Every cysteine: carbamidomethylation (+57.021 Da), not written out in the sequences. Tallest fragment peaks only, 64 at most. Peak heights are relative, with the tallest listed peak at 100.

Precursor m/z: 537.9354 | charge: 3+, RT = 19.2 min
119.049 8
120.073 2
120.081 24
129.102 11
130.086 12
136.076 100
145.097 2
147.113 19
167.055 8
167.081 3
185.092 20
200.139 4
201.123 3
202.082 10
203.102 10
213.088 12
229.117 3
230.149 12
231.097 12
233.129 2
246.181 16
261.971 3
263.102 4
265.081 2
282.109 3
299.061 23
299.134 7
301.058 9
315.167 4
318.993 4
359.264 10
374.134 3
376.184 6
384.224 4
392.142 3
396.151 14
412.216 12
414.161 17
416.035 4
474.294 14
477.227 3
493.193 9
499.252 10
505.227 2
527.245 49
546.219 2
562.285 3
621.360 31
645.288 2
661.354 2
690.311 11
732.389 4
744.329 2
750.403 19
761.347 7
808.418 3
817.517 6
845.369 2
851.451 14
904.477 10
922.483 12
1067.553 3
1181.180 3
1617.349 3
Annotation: 147.113: y1 +K; 246.181: y2 +V; 359.264: y3 +I; 474.294: y4 +D; 621.360: y5 +F; 750.403: y6 +E; 851.451: y7 +T; 922.483: y8 +A; 213.088: b2 +DP; 414.161: b4 +SN; 527.245: b5 +L; 690.311: b6 +Y; 761.347: b7 +A; 129.102: y1-H2O; 130.086: y1-NH3; 732.389: y6-H2O; 904.477: y8-H2O; 282.109: b3-H2O; 396.151: b4-H2O; 845.369: b8-NH3; 185.092: a2; 499.252: a5; 201.123: internal DI-CO; 202.082: internal SN; 203.102: internal TE-CO; 229.117: internal DI; 231.097: internal TE; 263.102: internal FD; 299.134: internal PSN; 315.167: internal SNL; 374.134: internal EFD-H2O; 376.184: internal FDI; 392.142: internal EFD; 412.216: internal PSNL; 493.193: internal TEFD; 505.227: internal EFDI; 120.081: Imm-F; 136.076: Imm-Y
Candidates: {"DPSNLYATEFDIVK": "99%"}
Mods: none; Backbone bonds with an ion: 11 of 13; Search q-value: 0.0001; Residues whose order the peaks leave open: D1-P2, S3-N4

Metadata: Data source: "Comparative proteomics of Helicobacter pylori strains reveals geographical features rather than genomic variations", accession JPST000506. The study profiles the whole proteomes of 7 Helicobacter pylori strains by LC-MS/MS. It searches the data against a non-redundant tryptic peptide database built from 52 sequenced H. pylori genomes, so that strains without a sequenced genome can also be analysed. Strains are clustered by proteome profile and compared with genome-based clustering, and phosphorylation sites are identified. Protease for the digest: trypsin.